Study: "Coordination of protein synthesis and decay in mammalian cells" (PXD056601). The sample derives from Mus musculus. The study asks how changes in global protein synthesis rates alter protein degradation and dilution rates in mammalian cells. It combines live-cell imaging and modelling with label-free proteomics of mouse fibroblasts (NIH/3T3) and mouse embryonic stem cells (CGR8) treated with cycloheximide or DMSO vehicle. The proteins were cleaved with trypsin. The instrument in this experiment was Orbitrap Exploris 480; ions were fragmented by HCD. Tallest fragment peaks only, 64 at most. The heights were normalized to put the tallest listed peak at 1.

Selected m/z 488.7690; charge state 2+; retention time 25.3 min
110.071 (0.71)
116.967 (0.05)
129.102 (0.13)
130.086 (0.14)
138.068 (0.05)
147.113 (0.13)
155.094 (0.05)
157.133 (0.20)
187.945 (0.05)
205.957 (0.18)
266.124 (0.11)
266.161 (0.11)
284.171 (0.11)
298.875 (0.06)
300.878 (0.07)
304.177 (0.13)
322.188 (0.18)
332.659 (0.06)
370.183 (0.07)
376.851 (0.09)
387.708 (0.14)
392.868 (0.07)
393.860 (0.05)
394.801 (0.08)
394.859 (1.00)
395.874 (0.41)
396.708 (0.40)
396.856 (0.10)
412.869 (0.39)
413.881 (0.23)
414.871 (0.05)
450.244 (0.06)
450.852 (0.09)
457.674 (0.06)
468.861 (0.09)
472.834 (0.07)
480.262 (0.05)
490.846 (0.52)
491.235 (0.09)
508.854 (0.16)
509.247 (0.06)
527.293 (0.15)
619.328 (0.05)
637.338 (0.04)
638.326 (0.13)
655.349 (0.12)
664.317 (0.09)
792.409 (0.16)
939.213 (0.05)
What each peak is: y1 = 147.113, y2 = 284.171, y5 = 527.293, y6 = 655.349, y7 = 792.409, y7++ = 396.708, b3 = 322.188, b4 = 450.244, y1-H2O = 129.102, y1-NH3 = 130.086, y2-H2O = 266.161, y6-H2O = 637.338, y6-NH3 = 638.326, b3-H2O = 304.177, a2 = 157.133, Imm-H = 110.071
Shortlist:
* AIHQAATHK	high
PTMs: none
Elemental formula: C42H69N15O12
Calculated monoisotopic mass: 975.5250 Da
Error: -1.6 ppm
Explained intensity: 38%
Cleavages seen: 5 of 8
From protein: Ras and Rab interactor 1 (Rin1, Q921Q7)
Residues: 152-160
Protein's organism: Mus musculus
Measured neutral mass: 975.523 Da